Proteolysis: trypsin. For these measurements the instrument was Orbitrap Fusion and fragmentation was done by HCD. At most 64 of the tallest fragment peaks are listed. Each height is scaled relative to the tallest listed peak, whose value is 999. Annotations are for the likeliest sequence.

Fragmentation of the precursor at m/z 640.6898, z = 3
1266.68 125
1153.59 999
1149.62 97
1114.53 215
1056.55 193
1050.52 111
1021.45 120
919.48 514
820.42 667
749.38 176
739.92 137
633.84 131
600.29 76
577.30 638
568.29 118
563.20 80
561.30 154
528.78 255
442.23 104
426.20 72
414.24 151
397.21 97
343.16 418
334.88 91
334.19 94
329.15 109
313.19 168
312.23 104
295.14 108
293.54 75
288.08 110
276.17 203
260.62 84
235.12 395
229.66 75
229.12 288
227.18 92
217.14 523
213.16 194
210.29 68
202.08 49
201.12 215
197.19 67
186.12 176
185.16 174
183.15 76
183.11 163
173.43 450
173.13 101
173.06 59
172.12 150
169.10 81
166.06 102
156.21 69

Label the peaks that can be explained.
y2 +TR	276.17
y7	749.38
y8 +A	820.42
y9 +V	919.48
y10 +H	1056.55
y10++	528.78
y11 +P	1153.59
y11++	577.30
y12 +L	1266.68
y12++	633.84
y14++ +VL	739.92
b2 +LD	229.12
b3 +N	343.16
b4 +V	442.23
y11-H2O++	568.29
a2	201.12
a4	414.24
internal VL-CO	185.16
internal VL	213.16
internal LL	227.18
internal PH	235.12
internal VVL	312.23
internal NVV	313.19
internal DNV	329.15
internal PHV	334.19

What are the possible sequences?
LDNVVLLPHVASGTVETR
Match probability: 0.98

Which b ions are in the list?
b2, b3 and b4.